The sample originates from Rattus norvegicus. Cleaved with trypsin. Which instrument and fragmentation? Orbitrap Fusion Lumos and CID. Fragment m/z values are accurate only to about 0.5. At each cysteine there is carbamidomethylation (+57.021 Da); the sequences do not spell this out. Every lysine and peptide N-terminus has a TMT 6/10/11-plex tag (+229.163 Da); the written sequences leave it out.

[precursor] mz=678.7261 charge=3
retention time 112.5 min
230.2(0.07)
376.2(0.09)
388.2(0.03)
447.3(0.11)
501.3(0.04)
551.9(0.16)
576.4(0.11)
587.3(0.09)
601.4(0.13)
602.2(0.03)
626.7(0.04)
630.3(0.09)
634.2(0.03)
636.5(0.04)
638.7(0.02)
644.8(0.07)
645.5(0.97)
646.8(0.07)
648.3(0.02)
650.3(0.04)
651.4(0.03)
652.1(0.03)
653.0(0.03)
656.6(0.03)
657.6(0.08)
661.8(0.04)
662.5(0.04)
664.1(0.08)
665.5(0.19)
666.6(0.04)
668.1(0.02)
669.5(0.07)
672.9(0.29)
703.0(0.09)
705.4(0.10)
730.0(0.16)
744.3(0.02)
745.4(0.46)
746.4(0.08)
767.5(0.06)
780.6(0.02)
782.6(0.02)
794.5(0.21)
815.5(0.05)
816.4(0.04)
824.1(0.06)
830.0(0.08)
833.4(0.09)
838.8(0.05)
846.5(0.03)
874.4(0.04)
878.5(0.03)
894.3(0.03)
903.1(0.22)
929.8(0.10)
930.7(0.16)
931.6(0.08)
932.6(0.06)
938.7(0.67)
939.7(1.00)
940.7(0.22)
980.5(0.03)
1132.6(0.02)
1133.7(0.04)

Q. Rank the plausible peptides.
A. GTIEDKVQEEAK (confidence 99%)

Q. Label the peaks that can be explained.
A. 376.2 = y(1), 388.2 = b(2), 447.3 = y(2), 501.3 = b(3), 551.9 = b(6) 2+, 576.4 = y(3), 601.4 = b(7) 2+, 630.3 = b(4), 645.5 = y(7) 2+, 665.5 = b(8) 2+, 672.9 = p-H2O 3+, 703.0 = y(8) 2+, 705.4 = y(4), 730.0 = b(9) 2+, 745.4 = b(5), 746.4 = b(5) iso1, 767.5 = y(9) 2+, 794.5 = b(10) 2+, 824.1 = y(10) 2+, 830.0 = b(11) 2+, 833.4 = y(5), 874.4 = y(11) 2+